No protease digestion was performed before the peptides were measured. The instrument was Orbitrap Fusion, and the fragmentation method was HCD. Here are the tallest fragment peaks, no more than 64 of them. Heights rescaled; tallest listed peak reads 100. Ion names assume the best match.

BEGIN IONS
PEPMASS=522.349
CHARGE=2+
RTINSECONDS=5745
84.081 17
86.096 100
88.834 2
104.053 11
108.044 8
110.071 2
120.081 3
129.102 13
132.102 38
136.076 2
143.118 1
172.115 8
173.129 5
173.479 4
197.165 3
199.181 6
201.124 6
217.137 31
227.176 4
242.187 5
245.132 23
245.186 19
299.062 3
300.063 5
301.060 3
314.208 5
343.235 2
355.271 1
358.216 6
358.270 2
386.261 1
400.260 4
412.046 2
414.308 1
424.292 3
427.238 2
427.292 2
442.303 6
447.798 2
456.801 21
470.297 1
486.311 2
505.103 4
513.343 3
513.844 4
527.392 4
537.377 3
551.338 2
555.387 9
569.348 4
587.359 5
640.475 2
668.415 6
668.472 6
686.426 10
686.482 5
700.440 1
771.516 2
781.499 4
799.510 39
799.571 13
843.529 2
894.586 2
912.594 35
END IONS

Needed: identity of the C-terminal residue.
Leucine or isoleucine [L/I].

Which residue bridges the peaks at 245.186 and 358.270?
A residue mass of 113.084, that of leucine or isoleucine (L/I), matches the observed gap of 113.084.

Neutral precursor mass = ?
Take the m/z, subtract 1.00728, multiply what remains by 2, and you get 1042.683 Da.

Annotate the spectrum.
132.102 [y(1) +L], 245.186 [y(2) +L], 358.270 [y(3) +L], 686.482 [y(6) +KTV], 799.571 [y(7) +L], 245.132 [b(2) +ML], 358.216 [b(3) +L], 486.311 [b(4) +K], 587.359 [b(5) +T], 686.426 [b(6) +V], 799.510 [b(7) +L], 400.260 [b(7)++], 912.594 [b(8) +L], 456.801 [b(8)++], 227.176 [y(2)-H2O], 668.472 [y(6)-H2O], 569.348 [b(5)-H2O], 668.415 [b(6)-H2O], 781.499 [b(7)-H2O], 894.586 [b(8)-H2O], 447.798 [b(8)-H2O++], 217.137 [a(2)], 771.516 [a(7)], 513.343 [parent-H2O++], 173.129 [int TV-CO], 201.124 [int TV], 242.187 [int LK], 314.208 [int TVL], 343.235 [int LKT], 355.271 [int LLK], 427.292 [int TVLL], 442.303 [int LKTV], 84.081 [imm(K-NH3)], 86.096 [imm(L/I)], 104.053 [imm(M)], 513.844 [parent-H2O++ M+1]

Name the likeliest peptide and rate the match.
MLLKTVLLL
How sure: confident, 99%
Other candidates: n/a

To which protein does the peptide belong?
Alpha-N-acetylgalactosaminidase (NAGA, P17050), residues 1 to 9.

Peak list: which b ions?
b2, b3, b4, b5, b6, b7 and b8.

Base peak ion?
m/z 86.096 corresponds to imm(L/I), i.e. the immonium ion of leucine or isoleucine.

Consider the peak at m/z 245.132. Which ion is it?
The ion b(2) accounts for m/z 245.132: the first 2 residues (ML), charge 1+.